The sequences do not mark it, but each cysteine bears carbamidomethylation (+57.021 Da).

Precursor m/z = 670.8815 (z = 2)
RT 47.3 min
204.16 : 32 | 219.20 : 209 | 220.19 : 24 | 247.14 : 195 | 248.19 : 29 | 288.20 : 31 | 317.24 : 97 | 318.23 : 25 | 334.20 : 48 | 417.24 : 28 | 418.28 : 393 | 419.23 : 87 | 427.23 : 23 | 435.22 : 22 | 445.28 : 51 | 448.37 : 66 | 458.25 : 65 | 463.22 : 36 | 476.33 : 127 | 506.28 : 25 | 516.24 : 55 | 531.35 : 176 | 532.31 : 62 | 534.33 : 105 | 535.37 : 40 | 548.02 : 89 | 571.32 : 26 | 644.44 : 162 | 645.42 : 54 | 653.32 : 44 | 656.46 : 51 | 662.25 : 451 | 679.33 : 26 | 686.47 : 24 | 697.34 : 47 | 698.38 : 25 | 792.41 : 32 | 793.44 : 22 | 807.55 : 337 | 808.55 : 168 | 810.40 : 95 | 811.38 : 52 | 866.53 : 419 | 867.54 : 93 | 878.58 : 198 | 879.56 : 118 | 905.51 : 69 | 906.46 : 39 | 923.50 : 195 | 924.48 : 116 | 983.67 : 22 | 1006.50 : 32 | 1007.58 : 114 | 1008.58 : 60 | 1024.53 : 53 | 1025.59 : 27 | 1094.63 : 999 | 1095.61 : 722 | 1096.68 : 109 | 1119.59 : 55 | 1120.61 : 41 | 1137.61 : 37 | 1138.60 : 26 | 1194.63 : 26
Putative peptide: FVSEAYLITLGK
Est. probability: 50%
Lower-ranked matches: FVSEAYLLTLGK, 50%
Leucine and isoleucine cannot be told apart here.
Neutral mass: 1339.748 Da
What each peak is (top candidate): 204.16 is y_2, 219.20 is a_2, 247.14 is b_2, 317.24 is y_3, 334.20 is b_3, 418.28 is y_4, 419.23 is y_4 13C, 435.22 is a_4, 445.28 is b_4-H2O, 463.22 is b_4, 506.28 is a_5, 516.24 is b_5-H2O, 531.35 is y_5, 532.31 is y_5 13C, 534.33 is b_5, 535.37 is b_5 13C, 548.02 is y_10^2, 644.44 is y_6, 645.42 is y_6 13C, 662.25 is p-H2O^2, 679.33 is b_6-H2O, 697.34 is b_6, 698.38 is b_6 13C, 792.41 is b_7-H2O, 807.55 is y_7, 808.55 is y_7 13C, 810.40 is b_7, 811.38 is b_7 13C, 878.58 is y_8, 879.56 is y_8 13C, 905.51 is b_8-H2O, 906.46 is b_8-H2O 13C, 923.50 is b_8, 924.48 is b_8 13C, 1006.50 is b_9-H2O, 1007.58 is y_9, 1008.58 is y_9 13C, 1024.53 is b_9, 1025.59 is b_9 13C, 1094.63 is y_10, 1095.61 is y_10 13C, 1119.59 is b_10-H2O, 1120.61 is b_10-H2O 13C, 1137.61 is b_10, 1138.60 is b_10 13C, 1194.63 is b_11

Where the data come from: Peptides were fragmented with CID and the spectra were recorded on Orbitrap Fusion ETD. Fragment masses are of low resolution, good to about 0.5 m/z. Origin: chemical peptide synthesis.